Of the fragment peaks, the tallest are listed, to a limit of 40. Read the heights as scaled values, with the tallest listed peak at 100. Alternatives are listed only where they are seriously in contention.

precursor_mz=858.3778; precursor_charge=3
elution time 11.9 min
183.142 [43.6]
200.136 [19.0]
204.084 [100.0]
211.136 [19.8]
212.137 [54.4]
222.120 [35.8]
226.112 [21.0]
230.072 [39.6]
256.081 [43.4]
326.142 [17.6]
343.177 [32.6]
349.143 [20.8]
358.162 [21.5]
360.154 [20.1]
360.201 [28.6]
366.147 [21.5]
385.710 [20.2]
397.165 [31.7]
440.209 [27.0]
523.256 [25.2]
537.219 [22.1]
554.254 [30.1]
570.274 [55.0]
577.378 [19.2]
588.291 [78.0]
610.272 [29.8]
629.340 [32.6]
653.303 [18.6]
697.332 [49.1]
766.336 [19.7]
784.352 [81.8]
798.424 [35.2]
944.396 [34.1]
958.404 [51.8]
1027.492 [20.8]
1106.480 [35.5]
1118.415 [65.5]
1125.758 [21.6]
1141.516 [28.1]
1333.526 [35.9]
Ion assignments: 360.201 y3, 523.256 y4, 610.272 y5, 697.332 y6, 784.352 y7, 958.404 y8, 1118.415 y9, 1333.526 y11, 588.291 b5, 343.177 b6^2, 798.424 b7, 1027.492 b9, 1141.516 b10, 766.336 y7-18, 570.274 b5-18, 230.072 ND internal, 349.143 YAN internal, 440.209 PIND internal, 554.254 PINDN internal
Interpretation: KQETTPINDNVSQC(cam)C(pam)SSSYANR (confidence 0.90)
PTMs: carbamidomethylation on C14 and propionamide on C15
Mass error: -6.5 ppm
Backbone bonds with an ion: 13 of 21
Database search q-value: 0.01
Protein match: Albumin (ALB, A0A8V0XJ14)
Organism: Gallus gallus
Measured neutral mass: 2572.112 Da

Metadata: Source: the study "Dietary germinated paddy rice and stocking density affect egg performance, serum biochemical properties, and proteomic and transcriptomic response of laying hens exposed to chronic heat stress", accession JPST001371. Derived from Gallus gallus. Recorded for this sample: strain: Hy-line Brown; material: serum; heat stress: chronic cyclic 27-35 °C; method: nanoLC-MS/MS Q-TOF positive mode. The digestion used trypsin.